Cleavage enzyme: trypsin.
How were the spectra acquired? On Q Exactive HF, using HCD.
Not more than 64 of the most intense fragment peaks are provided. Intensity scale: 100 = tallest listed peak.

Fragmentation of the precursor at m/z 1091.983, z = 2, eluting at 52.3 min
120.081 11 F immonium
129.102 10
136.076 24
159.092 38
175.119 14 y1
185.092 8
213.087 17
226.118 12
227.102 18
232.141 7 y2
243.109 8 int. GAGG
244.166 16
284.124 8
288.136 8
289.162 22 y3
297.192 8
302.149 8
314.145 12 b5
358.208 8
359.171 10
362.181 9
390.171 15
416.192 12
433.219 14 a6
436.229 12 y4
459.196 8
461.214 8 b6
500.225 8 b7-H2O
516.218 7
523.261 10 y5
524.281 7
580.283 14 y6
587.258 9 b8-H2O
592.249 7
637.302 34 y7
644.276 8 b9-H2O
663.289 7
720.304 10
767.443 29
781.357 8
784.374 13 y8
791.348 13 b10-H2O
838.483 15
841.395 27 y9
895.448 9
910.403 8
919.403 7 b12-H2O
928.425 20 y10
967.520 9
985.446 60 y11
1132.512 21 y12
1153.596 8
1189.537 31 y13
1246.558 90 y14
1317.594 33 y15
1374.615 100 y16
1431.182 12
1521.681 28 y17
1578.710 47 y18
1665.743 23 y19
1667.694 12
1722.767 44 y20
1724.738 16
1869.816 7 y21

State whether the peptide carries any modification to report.
No, none to report.

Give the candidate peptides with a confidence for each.
GAAGGFGSGFGAGGFGSGFGGSFGGR [0.99]

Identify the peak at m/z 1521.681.
At m/z 1521.681: y17, corresponding to the last 17 residues (FGAGGFGSGFGGSFGGR), charge 1+.

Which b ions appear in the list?
b5 and b6.